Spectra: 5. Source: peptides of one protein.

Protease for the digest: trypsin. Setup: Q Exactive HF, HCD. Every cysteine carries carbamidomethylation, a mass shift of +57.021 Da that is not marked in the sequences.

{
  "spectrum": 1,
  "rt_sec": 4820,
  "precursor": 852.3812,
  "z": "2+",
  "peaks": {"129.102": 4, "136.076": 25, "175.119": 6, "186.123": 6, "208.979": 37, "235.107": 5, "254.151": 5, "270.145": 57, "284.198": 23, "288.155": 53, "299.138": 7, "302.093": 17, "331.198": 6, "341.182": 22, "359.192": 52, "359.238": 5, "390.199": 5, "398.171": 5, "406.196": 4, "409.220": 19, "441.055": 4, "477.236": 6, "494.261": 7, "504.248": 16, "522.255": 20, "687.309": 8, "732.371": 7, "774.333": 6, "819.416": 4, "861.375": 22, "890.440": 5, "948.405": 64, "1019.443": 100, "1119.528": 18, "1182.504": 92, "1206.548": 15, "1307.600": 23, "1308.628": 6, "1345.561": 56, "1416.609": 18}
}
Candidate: SSLAYYASSSYDSFR
Reliability: near certain, 99%
Identified fragments: 136.076: imm. Y, 175.119: y1, 235.107: int(AY), 270.145: b3-H2O, 288.155: b3, 331.198: a4, 341.182: b4-H2O, 359.192: b4, 398.171: int(AYY), 409.220: y3, 494.261: a5, 504.248: b5-H2O, 522.255: b5, 687.309: y5, 861.375: y7, 948.405: y8, 1019.443: y9, 1182.504: y10, 1345.561: y11, 1416.609: y12

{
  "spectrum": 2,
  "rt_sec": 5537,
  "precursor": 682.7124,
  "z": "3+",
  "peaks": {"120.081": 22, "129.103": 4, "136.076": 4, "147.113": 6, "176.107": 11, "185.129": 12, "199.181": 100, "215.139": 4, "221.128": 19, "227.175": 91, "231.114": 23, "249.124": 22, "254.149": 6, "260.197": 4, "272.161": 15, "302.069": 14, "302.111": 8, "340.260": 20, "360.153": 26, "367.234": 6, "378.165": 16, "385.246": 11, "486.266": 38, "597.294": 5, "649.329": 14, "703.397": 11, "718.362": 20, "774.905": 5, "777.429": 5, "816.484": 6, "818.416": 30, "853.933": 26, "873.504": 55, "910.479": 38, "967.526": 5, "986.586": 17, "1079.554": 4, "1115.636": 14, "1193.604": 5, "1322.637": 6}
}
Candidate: LLLASILENSSQKYPNQK
Reliability: near certain, 99%
Identified fragments: 129.103: y1-H2O, 136.076: imm. Y, 147.113: y1, 185.129: int(LA), 199.181: a2, 227.175: b2, 254.149: int(LAS-H2O), 272.161: int(LAS), 340.260: b3, 385.246: int(LLAS), 486.266: y4, 597.294: y10 2+, 649.329: y5, 718.362: y12 2+, 774.905: y13 2+, 777.429: y6, 818.416: y14 2+, 853.933: y15 2+, 910.479: y16 2+, 1079.554: y9, 1193.604: y10, 1322.637: y11
Likely co-fragmented peptide: FTELGLSENILK (2+), giving 249.124: b2, 260.197: y2, 378.165: b3, 703.397: y6, 816.484: y7, 873.504: y8, 986.586: y9, 1115.636: y10

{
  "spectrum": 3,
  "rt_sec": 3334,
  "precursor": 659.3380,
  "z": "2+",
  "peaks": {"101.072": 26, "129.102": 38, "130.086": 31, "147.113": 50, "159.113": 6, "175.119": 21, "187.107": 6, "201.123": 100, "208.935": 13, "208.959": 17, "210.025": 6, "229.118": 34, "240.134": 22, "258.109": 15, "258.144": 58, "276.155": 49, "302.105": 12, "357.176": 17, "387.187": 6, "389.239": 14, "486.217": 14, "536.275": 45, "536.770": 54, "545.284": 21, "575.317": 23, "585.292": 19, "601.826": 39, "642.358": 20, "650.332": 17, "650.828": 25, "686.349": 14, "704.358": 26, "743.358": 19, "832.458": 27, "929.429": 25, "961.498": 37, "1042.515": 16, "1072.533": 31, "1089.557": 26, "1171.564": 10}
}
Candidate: DLQEKEWIEK
Reliability: near certain, 99%
Identified fragments: 101.072: imm. Q, 129.102: y1-H2O, 130.086: y1-NH3, 147.113: y1, 201.123: a2, 229.118: b2, 258.109: int(QE), 258.144: y2-H2O, 276.155: y2, 357.176: b3, 387.187: int(EKE), 389.239: y3, 486.217: b4, 536.275: y8-H2O 2+, 536.770: y8-NH3 2+, 545.284: y8 2+, 575.317: y4, 601.826: y9 2+, 650.332: parent-H2O 2+, 650.828: parent-NH3 2+, 686.349: y5-H2O, 704.358: y5, 743.358: b6, 832.458: y6, 929.429: b7, 961.498: y7, 1042.515: b8, 1072.533: y8-NH3, 1089.557: y8, 1171.564: b9

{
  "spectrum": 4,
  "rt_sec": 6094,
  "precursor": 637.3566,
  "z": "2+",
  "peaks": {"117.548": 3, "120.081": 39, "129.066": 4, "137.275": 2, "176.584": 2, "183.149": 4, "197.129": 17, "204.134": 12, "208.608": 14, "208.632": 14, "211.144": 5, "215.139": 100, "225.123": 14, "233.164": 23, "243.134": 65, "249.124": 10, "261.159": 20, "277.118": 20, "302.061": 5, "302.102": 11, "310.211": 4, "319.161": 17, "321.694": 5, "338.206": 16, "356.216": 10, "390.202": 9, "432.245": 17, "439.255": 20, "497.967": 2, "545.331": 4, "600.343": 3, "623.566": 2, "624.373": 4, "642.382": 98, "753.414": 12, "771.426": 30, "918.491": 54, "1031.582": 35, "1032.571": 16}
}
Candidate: EIIFEPLLDGK
Reliability: near certain, 99%
Identified fragments: 120.081: imm. F, 183.149: int(PL-CO), 204.134: y2, 211.144: int(PL), 215.139: a2, 225.123: b2-H2O, 233.164: int(IF-CO), 243.134: b2, 249.124: int(FE-CO), 261.159: int(IF), 277.118: int(FE), 319.161: y3, 321.694: y6 2+, 338.206: b3-H2O, 356.216: b3, 390.202: int(IFE), 432.245: y4, 439.255: int(PLLD), 545.331: y5, 624.373: y6-H2O, 642.382: y6, 753.414: y7-H2O, 771.426: y7, 918.491: y8, 1031.582: y9

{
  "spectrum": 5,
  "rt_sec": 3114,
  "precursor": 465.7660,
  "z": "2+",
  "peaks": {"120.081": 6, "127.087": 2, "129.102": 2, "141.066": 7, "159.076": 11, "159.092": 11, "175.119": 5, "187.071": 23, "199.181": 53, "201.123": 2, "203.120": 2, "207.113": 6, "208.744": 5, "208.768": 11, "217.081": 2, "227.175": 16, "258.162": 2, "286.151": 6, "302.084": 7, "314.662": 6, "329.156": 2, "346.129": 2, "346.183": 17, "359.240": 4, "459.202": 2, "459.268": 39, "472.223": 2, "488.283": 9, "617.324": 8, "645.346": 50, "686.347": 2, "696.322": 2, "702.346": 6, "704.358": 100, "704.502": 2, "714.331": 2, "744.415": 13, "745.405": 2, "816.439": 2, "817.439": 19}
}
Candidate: ILSEELAR
Reliability: near certain, 99%
Identified fragments: 175.119: y1, 199.181: a2, 201.123: int(LS), 217.081: int(SE), 227.175: b2, 359.240: y3, 488.283: y4, 617.324: y5, 686.347: y6-H2O, 704.358: y6, 817.439: y7

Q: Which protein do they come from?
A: Peptidase M16 (BSQ49_03340, A0A3Q8CSI1, Liquorilactobacillus hordei).

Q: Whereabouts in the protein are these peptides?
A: LLLASILENSSQKYPNQK (41-58), ILSEELAR (59-66), EIIFEPLLDGK (113-123), SSLAYYASSSYDSFR (296-310), DLQEKEWIEK (382-391).

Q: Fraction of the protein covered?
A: Together they cover 62 out of 424 residues (15%).